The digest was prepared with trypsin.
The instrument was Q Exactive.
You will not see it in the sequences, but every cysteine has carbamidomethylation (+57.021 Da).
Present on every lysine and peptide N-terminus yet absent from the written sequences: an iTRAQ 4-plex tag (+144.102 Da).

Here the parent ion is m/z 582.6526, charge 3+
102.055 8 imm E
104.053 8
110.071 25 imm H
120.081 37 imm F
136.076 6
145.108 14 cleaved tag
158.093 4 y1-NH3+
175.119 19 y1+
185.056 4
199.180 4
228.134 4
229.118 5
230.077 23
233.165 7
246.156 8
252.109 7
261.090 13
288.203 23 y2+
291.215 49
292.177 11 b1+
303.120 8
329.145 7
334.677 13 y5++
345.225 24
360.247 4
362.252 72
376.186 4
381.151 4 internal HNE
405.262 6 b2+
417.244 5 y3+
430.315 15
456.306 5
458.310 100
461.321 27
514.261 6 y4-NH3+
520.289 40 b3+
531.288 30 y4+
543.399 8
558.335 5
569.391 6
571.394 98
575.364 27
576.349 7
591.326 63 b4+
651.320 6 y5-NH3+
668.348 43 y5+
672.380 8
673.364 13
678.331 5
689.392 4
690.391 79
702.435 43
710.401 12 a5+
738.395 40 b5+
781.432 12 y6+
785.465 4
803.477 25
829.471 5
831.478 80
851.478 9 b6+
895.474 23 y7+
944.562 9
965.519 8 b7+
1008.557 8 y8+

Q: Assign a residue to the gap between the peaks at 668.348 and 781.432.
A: A gap of 113.084 fits leucine or isoleucine (L/I), residue mass 113.084.

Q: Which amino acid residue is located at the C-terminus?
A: Arginine [R].

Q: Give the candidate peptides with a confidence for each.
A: FIDAFLNIHNELR 99%

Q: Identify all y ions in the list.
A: y1, y2, y3, y4, y5, y6, y7 and y8.

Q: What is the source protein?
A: GLIPR1-like protein 1 (Glipr1l1, Q9DAG6), residues 41 to 53 (not unique: other genes encoding it, 1).

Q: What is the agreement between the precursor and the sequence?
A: Using the theoretical m/z of 582.6534, one obtains an error of -1.3 ppm.